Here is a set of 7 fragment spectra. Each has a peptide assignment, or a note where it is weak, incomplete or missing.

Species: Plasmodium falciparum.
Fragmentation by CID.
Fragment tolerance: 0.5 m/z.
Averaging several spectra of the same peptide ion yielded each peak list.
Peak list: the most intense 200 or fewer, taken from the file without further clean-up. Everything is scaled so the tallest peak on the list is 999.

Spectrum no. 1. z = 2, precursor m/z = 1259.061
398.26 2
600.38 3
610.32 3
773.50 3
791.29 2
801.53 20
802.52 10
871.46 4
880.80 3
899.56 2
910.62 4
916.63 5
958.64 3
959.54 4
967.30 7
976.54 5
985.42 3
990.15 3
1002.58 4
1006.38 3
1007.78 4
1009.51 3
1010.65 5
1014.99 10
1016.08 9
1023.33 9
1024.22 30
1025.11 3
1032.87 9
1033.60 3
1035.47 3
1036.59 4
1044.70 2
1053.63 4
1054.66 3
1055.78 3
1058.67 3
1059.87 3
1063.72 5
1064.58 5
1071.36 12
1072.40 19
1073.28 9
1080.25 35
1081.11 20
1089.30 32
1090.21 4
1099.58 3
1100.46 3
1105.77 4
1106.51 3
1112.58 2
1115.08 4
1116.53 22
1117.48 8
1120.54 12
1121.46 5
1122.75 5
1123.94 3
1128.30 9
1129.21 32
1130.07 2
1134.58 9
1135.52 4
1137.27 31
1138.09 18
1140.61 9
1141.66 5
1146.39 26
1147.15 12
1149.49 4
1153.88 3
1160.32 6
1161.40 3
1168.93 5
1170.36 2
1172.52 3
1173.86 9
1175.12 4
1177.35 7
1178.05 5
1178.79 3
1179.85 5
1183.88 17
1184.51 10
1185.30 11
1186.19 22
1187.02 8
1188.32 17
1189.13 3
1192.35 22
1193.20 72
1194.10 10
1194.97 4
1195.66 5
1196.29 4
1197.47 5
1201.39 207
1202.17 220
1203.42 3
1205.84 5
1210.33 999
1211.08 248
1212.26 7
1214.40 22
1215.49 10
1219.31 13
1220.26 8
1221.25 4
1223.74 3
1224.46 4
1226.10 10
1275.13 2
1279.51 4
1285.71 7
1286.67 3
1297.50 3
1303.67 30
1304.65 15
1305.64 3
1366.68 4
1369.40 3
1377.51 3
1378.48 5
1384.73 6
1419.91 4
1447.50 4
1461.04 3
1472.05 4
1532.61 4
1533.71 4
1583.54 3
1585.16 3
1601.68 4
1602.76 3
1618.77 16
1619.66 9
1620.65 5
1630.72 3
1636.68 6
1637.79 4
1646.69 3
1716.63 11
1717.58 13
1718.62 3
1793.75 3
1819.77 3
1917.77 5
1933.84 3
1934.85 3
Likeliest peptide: TRAS(ph)NNFNNDYSHDSNLLINK
Chance of being right: 60%
Alternatives: T(ph)RASNNFNNDYSHDSNLLINK - 30%
The fragments leave the site open.
Annotated peaks for the leading candidate: b19-H3PO4(2+) 1080.25, b10-H3PO4 1116.53, b10-H3PO4+i 1117.48, b19(2+) 1129.21, b20-H3PO4(2+) 1137.27, b20(2+) 1186.19, prec-H3PO4(2+) 1210.33, b10 1214.40, b10+i 1215.49, y11 1303.67, y11+i 1304.65

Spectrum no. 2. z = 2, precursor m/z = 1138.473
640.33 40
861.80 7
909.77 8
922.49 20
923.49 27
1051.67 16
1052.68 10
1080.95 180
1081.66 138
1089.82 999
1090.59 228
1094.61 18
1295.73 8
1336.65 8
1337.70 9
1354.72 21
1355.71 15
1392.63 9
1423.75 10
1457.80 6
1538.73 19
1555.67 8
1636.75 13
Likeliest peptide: NLDNYTYNEKVS(ph)DYSNEK
Chance of being right: 80%
Annotated peaks: y5 640.33, y8-H3PO4 923.49, y9-H3PO4 1051.67, y9-H3PO4+i 1052.68, y17(2+) 1081.66, prec-H3PO4(2+) 1089.82, b11-H2O 1336.65, b11-NH3 1337.70, b11 1354.72, b11+i 1355.71, b12-H3PO4 1423.75, y12-H3PO4 1457.80, b13-H3PO4 1538.73, b13 1636.75

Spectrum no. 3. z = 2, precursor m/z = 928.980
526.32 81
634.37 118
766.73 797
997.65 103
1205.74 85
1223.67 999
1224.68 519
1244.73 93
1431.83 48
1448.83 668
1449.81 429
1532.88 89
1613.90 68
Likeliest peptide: VKT(ph)PQPETAIVSGPQPK
Chance of being right: 90%
Annotated peaks: y5 526.32, b5 634.37, y15-H3PO4(2+) 766.73, y10 997.65, y12-H2O 1205.74, y12 1223.67, y12+i 1224.68, b11 1244.73, y14-NH3 1431.83, y14 1448.83, y14+i 1449.81, b15 1613.90

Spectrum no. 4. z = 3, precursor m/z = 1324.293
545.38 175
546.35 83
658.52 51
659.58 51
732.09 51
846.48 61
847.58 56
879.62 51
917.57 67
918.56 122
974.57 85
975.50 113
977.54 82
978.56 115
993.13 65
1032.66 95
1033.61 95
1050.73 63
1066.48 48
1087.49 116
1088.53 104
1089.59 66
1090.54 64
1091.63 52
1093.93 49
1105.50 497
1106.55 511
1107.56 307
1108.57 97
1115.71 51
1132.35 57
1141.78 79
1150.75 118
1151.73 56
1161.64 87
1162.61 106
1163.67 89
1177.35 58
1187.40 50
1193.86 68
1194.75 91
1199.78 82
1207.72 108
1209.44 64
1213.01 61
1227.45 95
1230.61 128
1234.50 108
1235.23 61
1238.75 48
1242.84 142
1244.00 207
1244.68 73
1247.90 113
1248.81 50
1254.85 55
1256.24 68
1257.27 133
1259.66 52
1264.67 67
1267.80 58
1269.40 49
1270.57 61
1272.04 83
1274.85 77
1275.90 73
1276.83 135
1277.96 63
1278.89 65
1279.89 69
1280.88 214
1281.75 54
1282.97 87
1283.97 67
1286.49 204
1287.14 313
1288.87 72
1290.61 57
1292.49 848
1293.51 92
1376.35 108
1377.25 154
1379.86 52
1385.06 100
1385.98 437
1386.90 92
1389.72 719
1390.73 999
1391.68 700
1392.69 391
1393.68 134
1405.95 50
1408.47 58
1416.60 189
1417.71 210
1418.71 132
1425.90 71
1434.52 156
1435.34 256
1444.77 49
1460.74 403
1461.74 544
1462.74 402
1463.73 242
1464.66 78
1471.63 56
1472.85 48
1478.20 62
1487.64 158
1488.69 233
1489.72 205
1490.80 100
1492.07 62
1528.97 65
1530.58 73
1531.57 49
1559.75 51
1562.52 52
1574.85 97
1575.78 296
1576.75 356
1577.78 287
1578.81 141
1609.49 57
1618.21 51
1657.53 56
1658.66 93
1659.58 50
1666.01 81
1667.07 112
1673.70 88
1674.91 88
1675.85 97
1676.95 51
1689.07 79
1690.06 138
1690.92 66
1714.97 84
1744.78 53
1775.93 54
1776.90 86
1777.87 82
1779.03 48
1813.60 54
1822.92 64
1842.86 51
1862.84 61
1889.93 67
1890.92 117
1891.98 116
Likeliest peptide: MPEKAEQYQPLTASVS(ph)LQNSLDAPMEDC(cam)VISILGR
Chance of being right: 70%
Alternatives: MPEKAEQYQPLTAS(ph)VSLQNSLDAPMEDC(cam)VISILGR - 15%; MPEKAEQYQPLTASVSLQNS(ph)LDAPMEDC(cam)VISILGR - 10%
The fragments leave the site open.
Annotated peaks for the leading candidate: y5 545.38, y5+i 546.35, y8 917.57, b8 or b17(2+) 977.54, y9 or b18-H2O(2+) 1032.66, b9-H2O 1087.49, b9 1105.50, y10 1161.64, y22(2+) or b23-H3PO4(2+) 1242.84, b22(2+) 1256.24, y34(3+) 1280.88, y11 1292.49, y11+i 1293.51, y25-H2O(2+) 1376.35, y25(2+) or y26-H3PO4(2+) 1385.06, y12 1389.72, b12 1416.60, b12+i 1417.71, y13 1460.74, b13 1487.64, b14 1574.85, y14 1575.78, y14+i 1576.75, b15 1673.70, y16 1775.93, y17 1889.93

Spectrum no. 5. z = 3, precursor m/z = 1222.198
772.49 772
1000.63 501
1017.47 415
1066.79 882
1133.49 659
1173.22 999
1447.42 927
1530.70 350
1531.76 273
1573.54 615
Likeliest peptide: GNHIHDNNDDVSIVKENDDNS(ph)DHLDTPVEQAK
Chance of being right: 30%
Alternatives: GNHIHDNNDDVS(ph)IVKENDDNSDHLDTPVEQAK - 25%; GNHIHDNNDDVSIVKENDDNSDHLDT(ph)PVEQAK - 5%
The fragments leave the site open.
Annotated peaks for the leading candidate: y7 772.49, y9 1000.63, b9 1017.47, b19(2+) 1066.79, b25(2+) 1447.42, b14 1530.70, b14+i 1531.76, y28-H3PO4(2+) 1573.54

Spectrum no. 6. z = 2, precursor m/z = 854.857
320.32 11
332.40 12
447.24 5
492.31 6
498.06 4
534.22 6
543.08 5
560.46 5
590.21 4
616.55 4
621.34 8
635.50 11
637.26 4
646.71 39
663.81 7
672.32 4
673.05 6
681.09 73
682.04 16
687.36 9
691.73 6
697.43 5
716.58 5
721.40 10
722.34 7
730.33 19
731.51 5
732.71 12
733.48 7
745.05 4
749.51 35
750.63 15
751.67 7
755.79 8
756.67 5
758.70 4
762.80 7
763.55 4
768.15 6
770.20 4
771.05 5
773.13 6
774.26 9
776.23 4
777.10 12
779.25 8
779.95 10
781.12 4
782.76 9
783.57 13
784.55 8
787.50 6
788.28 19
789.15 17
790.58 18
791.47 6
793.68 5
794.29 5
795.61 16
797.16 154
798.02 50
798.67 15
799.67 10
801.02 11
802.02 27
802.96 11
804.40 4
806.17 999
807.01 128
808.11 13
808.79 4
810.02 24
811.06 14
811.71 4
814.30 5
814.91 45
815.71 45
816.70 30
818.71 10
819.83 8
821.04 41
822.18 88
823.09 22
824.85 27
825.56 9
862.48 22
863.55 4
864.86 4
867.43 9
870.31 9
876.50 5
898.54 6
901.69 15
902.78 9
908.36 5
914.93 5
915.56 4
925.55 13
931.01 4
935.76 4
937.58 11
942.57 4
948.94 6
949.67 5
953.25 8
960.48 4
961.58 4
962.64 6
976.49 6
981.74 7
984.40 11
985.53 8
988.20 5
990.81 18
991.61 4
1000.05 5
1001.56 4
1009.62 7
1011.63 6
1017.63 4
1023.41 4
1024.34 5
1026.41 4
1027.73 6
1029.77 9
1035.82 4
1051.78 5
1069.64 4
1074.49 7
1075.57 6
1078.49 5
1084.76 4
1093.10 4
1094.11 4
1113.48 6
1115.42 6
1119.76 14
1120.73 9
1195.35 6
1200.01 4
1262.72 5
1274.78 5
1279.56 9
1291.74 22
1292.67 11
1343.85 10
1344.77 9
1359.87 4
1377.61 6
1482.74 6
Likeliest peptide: SYS(ph)GDEKINTSDNAK
Chance of being right: 70%
Alternatives: S(ph)YSGDEKINTSDNAK - 25%
The fragments leave the site open.
Source protein: Trophozoite exported protein 1 (TEX1, Q6LFN2)
Annotated peaks for the leading candidate: y12(2+) 646.71, y13-H3PO4(2+) 681.09, prec-H3PO4(2+) 806.17, y12 1291.74, y12+i 1292.67

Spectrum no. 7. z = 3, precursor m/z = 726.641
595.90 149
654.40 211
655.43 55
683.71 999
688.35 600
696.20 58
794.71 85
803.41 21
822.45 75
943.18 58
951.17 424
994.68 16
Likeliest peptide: YNTNTDSNNIDIKNDNS(ph)R
Chance of being right: 20%
Alternatives: YNTNTDS(ph)NNIDIKNDNSR - 15%; YNTNT(ph)DSNNIDIKNDNSR - 10%; YNT(ph)NTDSNNIDIKNDNSR - 10%
The fragments leave the site open.
Annotated peaks for the leading candidate: b12(2+) 683.71, y14-H3PO4(2+) 794.71, y16(2+) 951.17